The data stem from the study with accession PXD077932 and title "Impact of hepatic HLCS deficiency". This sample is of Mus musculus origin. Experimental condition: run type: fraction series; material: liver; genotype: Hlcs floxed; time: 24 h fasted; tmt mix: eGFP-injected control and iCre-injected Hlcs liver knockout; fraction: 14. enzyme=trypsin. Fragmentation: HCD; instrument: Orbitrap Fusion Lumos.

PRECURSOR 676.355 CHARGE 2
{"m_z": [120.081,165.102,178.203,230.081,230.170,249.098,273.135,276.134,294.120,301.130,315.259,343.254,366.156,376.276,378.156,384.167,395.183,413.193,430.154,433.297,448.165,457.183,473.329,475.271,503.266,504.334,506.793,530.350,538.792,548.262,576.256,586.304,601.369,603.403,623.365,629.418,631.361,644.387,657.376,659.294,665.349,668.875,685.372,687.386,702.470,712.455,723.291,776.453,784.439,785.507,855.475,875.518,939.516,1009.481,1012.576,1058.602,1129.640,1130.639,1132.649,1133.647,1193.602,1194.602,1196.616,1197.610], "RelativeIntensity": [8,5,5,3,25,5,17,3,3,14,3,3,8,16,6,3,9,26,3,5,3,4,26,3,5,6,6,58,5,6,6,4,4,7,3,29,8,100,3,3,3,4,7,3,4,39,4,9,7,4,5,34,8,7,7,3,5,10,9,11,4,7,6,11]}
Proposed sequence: FQHYM(ox)VGPK(tmt)
Posterior probability: 99%
Modifications: oxidation on M5 and a TMT 6/10/11-plex tag on K9; Calculated mass: 1350.6957 Da; Backbone bonds with an ion: 7 of 8; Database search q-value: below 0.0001; Protein's organism: Mus musculus; Measured neutral mass: 1350.695 Da; Residues whose order the peaks leave open: F1-Q2
Peak assignments: imm F at 120.081; tag ion at 230.170; b2 at 276.134; y1 at 376.276; b3-H2O at 395.183; b3 at 413.193; internal-HYM(ox) at 448.165; y2 at 473.329; y7-CH4SO++ at 506.793; y3 at 530.350; y7++ at 538.792; a4 at 548.262; b4 at 576.256; y4 at 629.418; b5-CH4SO at 659.294; y5-CH4SO at 712.455; b5 at 723.291; y5 at 776.453; y6-CH4SO at 875.518; y6 at 939.516; y7-CH4SO at 1012.576